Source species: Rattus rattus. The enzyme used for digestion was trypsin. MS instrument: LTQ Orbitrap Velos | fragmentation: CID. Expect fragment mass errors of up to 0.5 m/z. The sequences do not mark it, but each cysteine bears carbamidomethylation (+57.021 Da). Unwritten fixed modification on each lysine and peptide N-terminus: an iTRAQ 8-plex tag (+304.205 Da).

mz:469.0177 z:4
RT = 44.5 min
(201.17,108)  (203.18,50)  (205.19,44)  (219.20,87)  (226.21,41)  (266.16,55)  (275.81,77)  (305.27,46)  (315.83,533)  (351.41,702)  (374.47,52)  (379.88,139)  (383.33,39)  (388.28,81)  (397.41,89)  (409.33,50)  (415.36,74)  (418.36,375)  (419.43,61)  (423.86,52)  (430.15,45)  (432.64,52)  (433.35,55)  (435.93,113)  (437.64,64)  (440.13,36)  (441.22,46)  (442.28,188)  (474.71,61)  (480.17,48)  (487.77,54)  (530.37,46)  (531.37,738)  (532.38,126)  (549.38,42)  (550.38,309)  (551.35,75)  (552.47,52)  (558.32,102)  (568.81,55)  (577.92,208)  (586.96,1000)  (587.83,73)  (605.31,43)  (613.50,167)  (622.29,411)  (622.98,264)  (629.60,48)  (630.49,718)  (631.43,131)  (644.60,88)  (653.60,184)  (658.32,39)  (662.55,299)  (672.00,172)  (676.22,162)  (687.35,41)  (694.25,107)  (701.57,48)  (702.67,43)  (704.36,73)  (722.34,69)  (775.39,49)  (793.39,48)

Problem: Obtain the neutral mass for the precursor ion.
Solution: The expression (m/z − 1.00728) × 4 evaluates to 1872.042 Da.

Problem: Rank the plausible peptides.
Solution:
* ILVAGDTM(+15.99)DSVK (prob. 99%)

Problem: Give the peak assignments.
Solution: b3++ 315.83, b4++ 351.41, b5++ 379.88, b1+ 418.36, b1+ isotope 419.43, b2+ 531.37, b2+ isotope 532.38, y2+ 550.38, y2+ isotope 551.35, y7++ 558.32, y8-H2O++ 577.92, y8++ 586.96, y9-H2O++ or b3-NH3+ 613.50, y9++ 622.29, b3+ 630.49, b3+ isotope 631.43, b10-H2O++ 653.60, b10++ 662.55, y10++ 672.00, b4+ 701.57

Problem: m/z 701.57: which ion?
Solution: Peak m/z 701.57 -> b4+: the first 4 residues (ILVA), charge 1+.

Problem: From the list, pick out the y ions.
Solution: y2, y7, y8, y9 and y10.